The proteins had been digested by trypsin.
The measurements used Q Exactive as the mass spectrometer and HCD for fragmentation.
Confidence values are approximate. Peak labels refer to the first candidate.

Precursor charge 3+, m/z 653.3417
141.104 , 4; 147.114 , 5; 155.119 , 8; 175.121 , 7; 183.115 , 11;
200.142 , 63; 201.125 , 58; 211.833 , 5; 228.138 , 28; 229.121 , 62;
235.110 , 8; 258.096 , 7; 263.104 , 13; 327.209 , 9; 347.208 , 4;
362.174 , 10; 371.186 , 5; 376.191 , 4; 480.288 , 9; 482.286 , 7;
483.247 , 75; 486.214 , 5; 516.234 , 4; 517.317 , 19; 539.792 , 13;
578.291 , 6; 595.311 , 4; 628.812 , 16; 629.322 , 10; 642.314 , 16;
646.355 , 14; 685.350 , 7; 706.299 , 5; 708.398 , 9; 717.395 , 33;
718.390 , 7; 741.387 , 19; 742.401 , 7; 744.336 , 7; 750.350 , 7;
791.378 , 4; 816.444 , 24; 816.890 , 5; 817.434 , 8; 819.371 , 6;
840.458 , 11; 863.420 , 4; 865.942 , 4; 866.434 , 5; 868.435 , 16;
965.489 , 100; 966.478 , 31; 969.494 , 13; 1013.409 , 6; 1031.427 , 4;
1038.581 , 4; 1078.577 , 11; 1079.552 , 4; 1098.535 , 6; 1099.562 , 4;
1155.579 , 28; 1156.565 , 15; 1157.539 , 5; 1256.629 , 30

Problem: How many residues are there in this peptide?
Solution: 17 amino acid residues.

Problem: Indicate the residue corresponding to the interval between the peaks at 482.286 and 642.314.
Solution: Taking the difference yields 160.028, in agreement with cysteine (C) with carbamidomethylation, residue mass 160.031.

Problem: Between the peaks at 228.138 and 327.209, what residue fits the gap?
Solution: A difference of 99.071 is observed; it matches valine (V), residue mass 99.068.

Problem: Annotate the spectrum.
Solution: 175.121 -> y1 +R; 482.286 -> y4 +HVA; 642.314 -> y5 +C(cam); 741.387 -> y6 +V; 840.458 -> y7 +V; 969.494 -> y8 +E; 1098.535 -> y9 +E; 1155.579 -> y10 +G; 578.291 -> y10(2+); 1256.629 -> y11 +T; 628.812 -> y11(2+); 685.350 -> y12(2+) +L; 865.942 -> y15(2+) +VDF; 228.138 -> b2 +NL; 327.209 -> b3 +V; 200.142 -> a2; 362.174 -> int. VDF; 376.191 -> int. DFL

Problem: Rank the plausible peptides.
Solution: NLVDFLTGEEVVC(cam)HVAR
Confidence in the match: 99%
Could also be: none close
Likely interfering peptide: DTNGENIAESLVAEGLATR, 3+, precursor 654.00. Ions: 347.208 -> y3; 517.317 -> y5; 646.355 -> y6; 717.395 -> y7